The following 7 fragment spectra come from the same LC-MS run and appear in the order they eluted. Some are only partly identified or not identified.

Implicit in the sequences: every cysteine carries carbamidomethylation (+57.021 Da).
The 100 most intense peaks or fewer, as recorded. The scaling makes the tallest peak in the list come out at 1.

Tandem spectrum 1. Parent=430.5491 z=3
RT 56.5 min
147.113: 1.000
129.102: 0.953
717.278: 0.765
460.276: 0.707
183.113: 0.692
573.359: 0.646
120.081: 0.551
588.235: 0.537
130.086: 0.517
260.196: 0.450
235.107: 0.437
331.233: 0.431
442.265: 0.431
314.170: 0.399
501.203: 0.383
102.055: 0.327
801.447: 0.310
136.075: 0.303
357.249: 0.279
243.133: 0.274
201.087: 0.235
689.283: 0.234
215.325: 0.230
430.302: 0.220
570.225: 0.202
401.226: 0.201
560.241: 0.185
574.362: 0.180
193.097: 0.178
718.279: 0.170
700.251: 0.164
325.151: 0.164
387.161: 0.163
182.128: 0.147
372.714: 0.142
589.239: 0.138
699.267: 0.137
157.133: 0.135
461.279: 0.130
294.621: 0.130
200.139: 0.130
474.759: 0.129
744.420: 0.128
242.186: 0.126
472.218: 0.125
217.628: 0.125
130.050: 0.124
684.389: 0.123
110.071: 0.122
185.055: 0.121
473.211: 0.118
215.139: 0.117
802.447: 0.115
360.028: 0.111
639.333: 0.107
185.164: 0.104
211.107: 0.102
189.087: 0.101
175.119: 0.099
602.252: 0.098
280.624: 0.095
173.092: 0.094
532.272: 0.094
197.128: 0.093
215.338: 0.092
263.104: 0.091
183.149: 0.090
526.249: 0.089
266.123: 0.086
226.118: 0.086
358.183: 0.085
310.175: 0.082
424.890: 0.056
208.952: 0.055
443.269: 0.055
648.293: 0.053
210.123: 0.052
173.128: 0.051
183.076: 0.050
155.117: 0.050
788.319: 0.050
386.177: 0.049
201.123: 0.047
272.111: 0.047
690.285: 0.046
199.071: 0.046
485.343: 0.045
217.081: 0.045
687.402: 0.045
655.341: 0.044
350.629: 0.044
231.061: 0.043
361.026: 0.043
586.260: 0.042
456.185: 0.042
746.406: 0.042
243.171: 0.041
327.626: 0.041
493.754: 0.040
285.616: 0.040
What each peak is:
147.11  y1
260.20  y2
331.23  y3
460.28  y4
573.36  y5
231.06  b2
387.16  b3
501.20  b4
588.24  b5
294.62  b5^2
717.28  b6
129.10  y1-H2O
130.09  y1-NH3
242.19  y2-H2O
243.17  y2-NH3
442.27  y4-H2O
684.39  y6-H2O
570.23  b5-H2O
285.62  b5-H2O^2
699.27  b6-H2O
700.25  b6-NH3
350.63  b6-NH3^2
473.21  a4
560.24  a5
689.28  a6
314.17  int. IEA
358.18  int. RNS
386.18  int. DRN
102.06  Imm-E
443.27  y4-H2O+i
461.28  y4+i
574.36  y5+i
589.24  b5+i
690.29  a6+i
718.28  b6+i
Top candidate: DDRNSEIEALK
Confidence in the match: 99%

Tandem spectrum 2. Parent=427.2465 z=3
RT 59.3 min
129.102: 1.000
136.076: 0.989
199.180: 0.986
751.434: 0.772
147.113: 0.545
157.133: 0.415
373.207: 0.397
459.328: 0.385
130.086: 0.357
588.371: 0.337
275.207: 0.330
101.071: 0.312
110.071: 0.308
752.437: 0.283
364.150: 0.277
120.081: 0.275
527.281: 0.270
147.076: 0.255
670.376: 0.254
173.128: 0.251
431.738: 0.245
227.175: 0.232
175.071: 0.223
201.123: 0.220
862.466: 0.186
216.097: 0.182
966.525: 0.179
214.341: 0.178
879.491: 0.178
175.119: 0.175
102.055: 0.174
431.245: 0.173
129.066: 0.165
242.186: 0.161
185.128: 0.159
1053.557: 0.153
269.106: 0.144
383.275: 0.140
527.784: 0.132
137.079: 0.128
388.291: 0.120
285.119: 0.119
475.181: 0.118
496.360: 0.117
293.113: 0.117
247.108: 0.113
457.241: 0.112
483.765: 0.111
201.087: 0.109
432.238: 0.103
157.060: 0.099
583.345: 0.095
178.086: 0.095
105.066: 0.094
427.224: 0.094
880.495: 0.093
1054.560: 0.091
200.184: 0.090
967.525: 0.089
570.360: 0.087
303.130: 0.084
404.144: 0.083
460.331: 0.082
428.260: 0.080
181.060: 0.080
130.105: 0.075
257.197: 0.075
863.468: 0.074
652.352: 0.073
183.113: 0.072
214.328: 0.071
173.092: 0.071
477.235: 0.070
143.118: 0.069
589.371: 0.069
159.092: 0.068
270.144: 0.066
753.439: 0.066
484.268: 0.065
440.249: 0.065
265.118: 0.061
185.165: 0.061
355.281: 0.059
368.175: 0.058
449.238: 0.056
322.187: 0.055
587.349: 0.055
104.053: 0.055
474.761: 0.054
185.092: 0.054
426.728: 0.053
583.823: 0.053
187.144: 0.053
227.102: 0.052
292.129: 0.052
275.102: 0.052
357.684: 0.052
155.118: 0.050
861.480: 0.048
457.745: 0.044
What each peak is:
175.12  y1
879.49  y7
440.25  y7^2
966.53  y8
483.77  y8^2
1053.56  y9
527.28  y9^2
583.82  y10^2
227.18  b2
861.48  y7-H2O
862.47  y7-NH3
431.25  y7-H2O^2
431.74  y7-NH3^2
474.76  y8-H2O^2
199.18  a2
110.07  Imm-H
200.18  a2+i
432.24  y7-NH3^2+i
484.27  y8^2+i
527.78  y9^2+i
863.47  y7-NH3+i
880.50  y7+i
967.53  y8+i
1054.56  y9+i
Top candidate: LLSSNLRHPSR
Confidence in the match: 85%

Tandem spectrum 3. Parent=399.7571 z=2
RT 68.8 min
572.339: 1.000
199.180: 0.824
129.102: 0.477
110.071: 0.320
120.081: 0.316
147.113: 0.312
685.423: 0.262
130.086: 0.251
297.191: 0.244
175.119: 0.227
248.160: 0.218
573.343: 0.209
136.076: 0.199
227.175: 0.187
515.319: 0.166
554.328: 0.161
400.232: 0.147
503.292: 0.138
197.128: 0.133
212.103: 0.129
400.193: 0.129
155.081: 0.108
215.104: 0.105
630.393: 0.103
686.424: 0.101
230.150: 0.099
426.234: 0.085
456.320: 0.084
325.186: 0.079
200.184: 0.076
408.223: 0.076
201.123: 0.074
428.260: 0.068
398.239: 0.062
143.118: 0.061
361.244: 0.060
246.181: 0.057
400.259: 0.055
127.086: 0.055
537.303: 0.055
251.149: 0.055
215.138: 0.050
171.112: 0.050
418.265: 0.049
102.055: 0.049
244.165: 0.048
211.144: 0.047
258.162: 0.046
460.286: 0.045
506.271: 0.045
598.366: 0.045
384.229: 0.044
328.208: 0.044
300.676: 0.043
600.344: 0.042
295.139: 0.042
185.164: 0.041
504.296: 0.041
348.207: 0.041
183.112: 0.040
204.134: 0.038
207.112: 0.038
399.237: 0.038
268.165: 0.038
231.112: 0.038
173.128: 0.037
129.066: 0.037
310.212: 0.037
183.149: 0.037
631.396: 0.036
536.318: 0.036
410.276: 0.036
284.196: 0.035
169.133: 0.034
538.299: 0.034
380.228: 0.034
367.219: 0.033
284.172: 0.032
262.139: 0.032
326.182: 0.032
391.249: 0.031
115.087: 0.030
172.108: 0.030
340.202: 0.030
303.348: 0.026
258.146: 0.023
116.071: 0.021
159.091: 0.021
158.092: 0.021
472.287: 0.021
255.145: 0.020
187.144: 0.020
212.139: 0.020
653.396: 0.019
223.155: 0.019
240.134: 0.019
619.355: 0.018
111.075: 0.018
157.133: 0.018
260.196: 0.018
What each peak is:
147.11  y1
248.16  y2
361.24  y3
418.27  y4
515.32  y5
258.16  y5^2
572.34  y6
685.42  y7
227.18  b2
284.20  b3
129.10  y1-H2O
130.09  y1-NH3
230.15  y2-H2O
201.12  y4-NH3^2
554.33  y6-H2O
199.18  a2
127.09  int. GP-CO
143.12  int. LG-CO
155.08  int. GP
171.11  int. LG
187.14  int. LT-CO
197.13  int. LT-H2O
212.10  int. GPG
215.14  int. LT
268.17  int. LGP
325.19  int. LGPG
200.18  a2+i
573.34  y6+i
686.42  y7+i
Top candidate: LLGPGLTK
Confidence in the match: 98%

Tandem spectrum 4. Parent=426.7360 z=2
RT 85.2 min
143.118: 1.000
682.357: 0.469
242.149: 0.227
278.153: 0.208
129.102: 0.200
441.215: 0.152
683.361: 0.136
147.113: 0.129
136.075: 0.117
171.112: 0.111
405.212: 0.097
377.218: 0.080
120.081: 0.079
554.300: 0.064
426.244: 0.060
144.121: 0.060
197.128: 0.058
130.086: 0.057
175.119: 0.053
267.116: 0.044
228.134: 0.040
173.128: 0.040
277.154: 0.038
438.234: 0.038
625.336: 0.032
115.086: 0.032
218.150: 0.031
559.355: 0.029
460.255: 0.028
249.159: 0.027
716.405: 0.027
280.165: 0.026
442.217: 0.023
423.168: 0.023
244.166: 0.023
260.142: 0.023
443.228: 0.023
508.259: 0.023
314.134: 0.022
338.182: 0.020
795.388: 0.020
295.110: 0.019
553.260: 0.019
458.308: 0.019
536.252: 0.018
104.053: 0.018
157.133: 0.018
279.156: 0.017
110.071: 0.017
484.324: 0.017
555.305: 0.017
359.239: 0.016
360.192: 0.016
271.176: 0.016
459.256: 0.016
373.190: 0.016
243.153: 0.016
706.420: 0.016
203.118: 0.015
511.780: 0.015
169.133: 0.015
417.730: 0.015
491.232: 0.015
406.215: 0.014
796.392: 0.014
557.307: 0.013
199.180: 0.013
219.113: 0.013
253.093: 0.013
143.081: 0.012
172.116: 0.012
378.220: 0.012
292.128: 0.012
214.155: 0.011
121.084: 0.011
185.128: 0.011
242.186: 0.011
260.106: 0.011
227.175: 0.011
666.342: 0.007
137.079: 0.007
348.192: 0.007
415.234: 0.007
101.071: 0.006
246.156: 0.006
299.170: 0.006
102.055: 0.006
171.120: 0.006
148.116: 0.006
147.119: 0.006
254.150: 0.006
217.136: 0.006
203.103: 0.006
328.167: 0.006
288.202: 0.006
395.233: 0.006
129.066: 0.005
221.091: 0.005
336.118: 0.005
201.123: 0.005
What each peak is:
147.11  y1
278.15  y2
441.22  y3
554.30  y4
625.34  y5
682.36  y6
171.11  b2
228.13  b3
299.17  b4
129.10  y1-H2O
130.09  y1-NH3
260.14  y2-H2O
557.31  b6-H2O
143.12  a2
271.18  a4
417.73  parent-H2O^2
101.07  int. GA-CO
129.07  int. GA
157.13  int. AL-CO
185.13  int. AL
242.15  int. IGA
249.16  int. LY-CO
267.12  int. YM-CO
277.15  int. LY
295.11  int. YM
348.19  int. ALY
405.21  int. GALY
104.05  Imm-M
136.08  Imm-Y
137.08  Imm-Y+i
144.12  a2+i
148.12  y1+i
172.12  b2+i
243.15  int. IGA+i
279.16  y2+i
406.22  int. GALY+i
442.22  y3+i
555.31  y4+i
683.36  y6+i
Top candidate: GIGALYMK
Confidence in the match: 95%

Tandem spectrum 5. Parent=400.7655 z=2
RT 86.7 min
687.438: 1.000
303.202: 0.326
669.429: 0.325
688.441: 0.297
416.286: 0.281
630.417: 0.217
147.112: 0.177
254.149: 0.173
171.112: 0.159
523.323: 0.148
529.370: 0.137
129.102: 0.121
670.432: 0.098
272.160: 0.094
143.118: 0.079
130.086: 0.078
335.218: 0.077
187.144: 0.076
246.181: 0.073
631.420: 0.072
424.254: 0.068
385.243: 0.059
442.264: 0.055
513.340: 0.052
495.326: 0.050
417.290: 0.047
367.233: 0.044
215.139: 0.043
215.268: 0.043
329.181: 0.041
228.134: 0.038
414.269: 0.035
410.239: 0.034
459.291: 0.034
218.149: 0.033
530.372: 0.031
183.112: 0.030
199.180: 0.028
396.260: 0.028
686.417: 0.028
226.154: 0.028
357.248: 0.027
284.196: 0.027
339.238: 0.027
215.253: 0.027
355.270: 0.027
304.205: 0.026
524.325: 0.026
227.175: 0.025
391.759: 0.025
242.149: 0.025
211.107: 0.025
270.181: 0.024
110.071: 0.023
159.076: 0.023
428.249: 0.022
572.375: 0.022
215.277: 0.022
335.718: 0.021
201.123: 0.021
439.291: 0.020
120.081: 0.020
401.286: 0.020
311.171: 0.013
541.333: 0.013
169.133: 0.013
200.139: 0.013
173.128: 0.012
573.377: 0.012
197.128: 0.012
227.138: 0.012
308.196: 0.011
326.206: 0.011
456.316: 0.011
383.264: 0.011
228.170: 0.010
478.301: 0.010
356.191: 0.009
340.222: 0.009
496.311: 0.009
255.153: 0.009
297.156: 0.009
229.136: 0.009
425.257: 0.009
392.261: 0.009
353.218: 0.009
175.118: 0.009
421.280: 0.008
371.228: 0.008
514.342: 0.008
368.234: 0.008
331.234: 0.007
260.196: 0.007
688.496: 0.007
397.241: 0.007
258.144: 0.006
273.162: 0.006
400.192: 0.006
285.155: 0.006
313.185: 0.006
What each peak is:
147.11  y1
246.18  y2
303.20  y3
416.29  y4
529.37  y5
630.42  y6
687.44  y7
171.11  b2
272.16  b3
385.24  b4
129.10  y1-H2O
130.09  y1-NH3
228.17  y2-H2O
669.43  y7-H2O
335.22  y7-H2O^2
254.15  b3-H2O
367.23  b4-H2O
143.12  a2
357.25  a4
391.76  parent-H2O^2
159.08  int. GT
187.14  int. TL-CO
197.13  int. TL-H2O
199.18  int. LL-CO
215.14  int. TL
227.18  int. LL
270.18  int. LGV
284.20  int. LLG
383.26  int. LLGV
255.15  b3-H2O+i
273.16  b3+i
304.21  y3+i
335.72  y7-H2O^2+i
368.23  b4-H2O+i
392.26  parent-H2O^2+i
417.29  y4+i
530.37  y5+i
631.42  y6+i
670.43  y7-H2O+i
688.44  y7+i
Top candidate: IGTLLGVK
Confidence in the match: 98%

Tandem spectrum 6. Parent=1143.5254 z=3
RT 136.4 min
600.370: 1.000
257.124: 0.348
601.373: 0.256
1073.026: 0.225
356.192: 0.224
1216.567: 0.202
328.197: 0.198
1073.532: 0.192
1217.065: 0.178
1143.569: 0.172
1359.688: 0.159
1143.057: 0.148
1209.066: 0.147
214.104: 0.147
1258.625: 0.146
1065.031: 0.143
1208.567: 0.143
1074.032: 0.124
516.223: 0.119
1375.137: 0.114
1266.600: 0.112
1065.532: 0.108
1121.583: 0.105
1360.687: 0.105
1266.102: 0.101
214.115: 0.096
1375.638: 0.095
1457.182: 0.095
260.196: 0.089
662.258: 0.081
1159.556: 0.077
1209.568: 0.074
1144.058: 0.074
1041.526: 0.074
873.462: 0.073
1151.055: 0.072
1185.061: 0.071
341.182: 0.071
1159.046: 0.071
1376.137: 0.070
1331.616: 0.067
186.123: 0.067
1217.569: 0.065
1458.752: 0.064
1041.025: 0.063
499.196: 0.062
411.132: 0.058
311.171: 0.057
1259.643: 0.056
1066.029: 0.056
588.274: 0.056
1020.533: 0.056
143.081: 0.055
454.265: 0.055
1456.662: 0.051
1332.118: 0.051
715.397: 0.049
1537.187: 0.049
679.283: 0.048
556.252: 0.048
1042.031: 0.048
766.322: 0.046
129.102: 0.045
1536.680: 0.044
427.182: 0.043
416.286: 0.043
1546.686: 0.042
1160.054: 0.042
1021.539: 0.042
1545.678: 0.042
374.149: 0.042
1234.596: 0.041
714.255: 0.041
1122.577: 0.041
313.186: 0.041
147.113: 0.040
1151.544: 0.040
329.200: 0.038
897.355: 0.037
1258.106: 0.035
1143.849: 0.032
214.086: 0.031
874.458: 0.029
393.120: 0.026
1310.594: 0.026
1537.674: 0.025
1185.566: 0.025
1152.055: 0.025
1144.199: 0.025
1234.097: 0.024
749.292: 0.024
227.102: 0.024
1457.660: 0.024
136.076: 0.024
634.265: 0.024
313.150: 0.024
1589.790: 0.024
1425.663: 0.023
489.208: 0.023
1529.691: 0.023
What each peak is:
147.11  y1
260.20  y2
1457.18  y27^2
143.08  b2
257.12  b3
356.19  b4
516.22  b5
679.28  b6
766.32  b7
897.36  b8
129.10  y1-H2O
1151.06  y22-H2O^2
1208.57  y23-NH3^2
1258.11  y24-NH3^2
499.20  b5-NH3
662.26  b6-NH3
749.29  b7-NH3
328.20  a4
374.15  int. NVC
393.12  int. CYS-H2O
411.13  int. CYS
427.18  int. PEEA
136.08  Imm-Y
329.20  a4+i
1209.07  y23-NH3^2+i
1209.57  y23-NH3^2+2i
Top candidate: AANVCYSMVNGMPEEAIMVTHTFSADPSGTLK
Confidence in the match: 90%

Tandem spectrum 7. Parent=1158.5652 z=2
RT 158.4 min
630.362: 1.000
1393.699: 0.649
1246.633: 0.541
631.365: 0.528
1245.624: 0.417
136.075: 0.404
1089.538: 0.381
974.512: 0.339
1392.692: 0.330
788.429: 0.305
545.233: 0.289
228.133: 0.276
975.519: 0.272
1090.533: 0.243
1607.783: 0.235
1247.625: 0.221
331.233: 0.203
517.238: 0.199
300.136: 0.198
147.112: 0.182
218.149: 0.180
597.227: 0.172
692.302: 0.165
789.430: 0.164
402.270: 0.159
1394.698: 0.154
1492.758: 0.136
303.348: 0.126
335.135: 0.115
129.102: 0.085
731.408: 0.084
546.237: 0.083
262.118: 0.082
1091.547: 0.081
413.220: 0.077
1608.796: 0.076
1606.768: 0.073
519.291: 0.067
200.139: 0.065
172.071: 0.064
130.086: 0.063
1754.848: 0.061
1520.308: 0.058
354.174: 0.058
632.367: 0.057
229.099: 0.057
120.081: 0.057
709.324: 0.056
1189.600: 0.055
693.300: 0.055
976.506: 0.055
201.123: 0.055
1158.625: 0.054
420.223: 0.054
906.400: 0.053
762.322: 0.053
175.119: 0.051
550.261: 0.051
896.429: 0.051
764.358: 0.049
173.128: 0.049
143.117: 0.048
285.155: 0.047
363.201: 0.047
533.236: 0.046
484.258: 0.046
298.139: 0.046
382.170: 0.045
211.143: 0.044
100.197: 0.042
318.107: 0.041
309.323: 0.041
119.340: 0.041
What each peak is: nothing assigned
Top candidate: no peptide assigned

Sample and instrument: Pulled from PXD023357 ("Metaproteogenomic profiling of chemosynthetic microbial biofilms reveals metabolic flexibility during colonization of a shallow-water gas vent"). Conditions of this sample: organism: microbial mat metagenome (Epsilon- and Gammaproteobacteria); material: filamentous microbial biofilm; setting: shallow-water marine gas vent, about 3 m depth; extract: total protein, Laemmli buffer and urea, in-gel trypsin digest; method: label-free nanoLC-MS/MS, C18, Q Exactive HF, data-dependent acquisition. Protease: trypsin.